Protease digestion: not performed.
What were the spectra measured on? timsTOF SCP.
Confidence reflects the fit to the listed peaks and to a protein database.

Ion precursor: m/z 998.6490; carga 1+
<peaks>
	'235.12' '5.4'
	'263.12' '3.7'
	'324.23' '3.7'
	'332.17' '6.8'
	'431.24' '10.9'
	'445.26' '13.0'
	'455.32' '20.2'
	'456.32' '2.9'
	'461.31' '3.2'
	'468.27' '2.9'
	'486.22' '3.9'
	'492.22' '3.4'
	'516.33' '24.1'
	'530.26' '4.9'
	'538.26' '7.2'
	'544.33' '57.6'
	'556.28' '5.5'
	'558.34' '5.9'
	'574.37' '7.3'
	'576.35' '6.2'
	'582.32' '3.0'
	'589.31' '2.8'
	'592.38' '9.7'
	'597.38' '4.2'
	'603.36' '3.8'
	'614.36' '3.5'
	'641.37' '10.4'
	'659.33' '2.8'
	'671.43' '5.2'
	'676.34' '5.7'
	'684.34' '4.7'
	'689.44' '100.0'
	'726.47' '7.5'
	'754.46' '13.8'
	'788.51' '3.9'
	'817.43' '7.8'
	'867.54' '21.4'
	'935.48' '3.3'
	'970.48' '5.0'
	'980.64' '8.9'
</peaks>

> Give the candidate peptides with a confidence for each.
{"LPVPHPILI": 0.99}

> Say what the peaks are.
235.12	int(PH)
324.23	int(PIL)
332.17	int(PHP)
431.24	int(PVPH)
445.26	int(PHPI)
455.32	y4
516.33	a5
544.33	b5
558.34	int(PHPIL)
592.38	y5
641.37	b6
689.44	y6
726.47	a7
754.46	b7
788.51	y7
867.54	b8
980.64	parent-H2O

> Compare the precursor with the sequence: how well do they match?
Error in ppm: +9.3 (calculated m/z 998.6397).

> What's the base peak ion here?
The signal at m/z 689.44 corresponds to y6, namely the last 6 residues (PHPILI), charge 1+.

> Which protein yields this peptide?
Protein HID1 (HID1, Q8IV36), residues 736 to 744.

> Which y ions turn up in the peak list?
y4, y5, y6 and y7.